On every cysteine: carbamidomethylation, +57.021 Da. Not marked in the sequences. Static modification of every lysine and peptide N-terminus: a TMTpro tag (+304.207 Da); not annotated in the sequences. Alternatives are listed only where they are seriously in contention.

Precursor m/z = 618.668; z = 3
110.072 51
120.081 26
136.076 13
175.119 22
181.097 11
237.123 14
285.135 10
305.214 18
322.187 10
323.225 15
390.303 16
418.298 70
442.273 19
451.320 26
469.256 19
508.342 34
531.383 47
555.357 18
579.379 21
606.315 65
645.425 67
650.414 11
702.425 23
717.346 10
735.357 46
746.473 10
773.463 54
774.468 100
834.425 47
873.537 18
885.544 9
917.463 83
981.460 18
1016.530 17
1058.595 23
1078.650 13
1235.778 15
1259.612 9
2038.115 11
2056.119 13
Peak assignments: y1 +R (175.119); y2 +F (322.187); y3 +F (469.256); y4 +H (606.315); y5 +E (735.357); y6 +V (834.425); y7 +M(ox) (981.460); b1 +I (418.298); b2 +L (531.383); b3 +N (645.425); b4 +E (774.468); b5 +V (873.537); y5-H2O (717.346); y7-CH4SO (917.463); y8-CH4SO (1016.530); y10-CH4SO (1259.612); a1 (390.303); a4 (746.473); int(HF) (285.135); H immonium (110.072); F immonium (120.081); tag ion (305.214)
Assignment: ILNEVM(ox)VEHFFR - 99%
PTMs: oxidation on M6 | Chemical formula: C79[13C]7H133N19[15N]2O22S | Calculated mass: 1852.9830 Da | Share of listed intensity explained: 69% | Cleavages seen: 11 of 11 | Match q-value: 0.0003 | Source protein: Protein RMD5 homolog A isoform X1 (RMND5A, A0A9F2KVS7) | Residues: 117-128 | Species: Python bivittatus | Residues the ladder does not order: none

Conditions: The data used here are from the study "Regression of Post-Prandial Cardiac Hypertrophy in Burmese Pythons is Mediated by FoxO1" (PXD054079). Source organism: Python bivittatus. Recorded for this sample: material: heart ventricle tissue; mixed: pooled feeding timepoints (TMT multiplex). Proteolysis: trypsin. Instrument: Q Exactive HF-X. Fragments with a clear isotope pattern were recalculated as singly charged ions.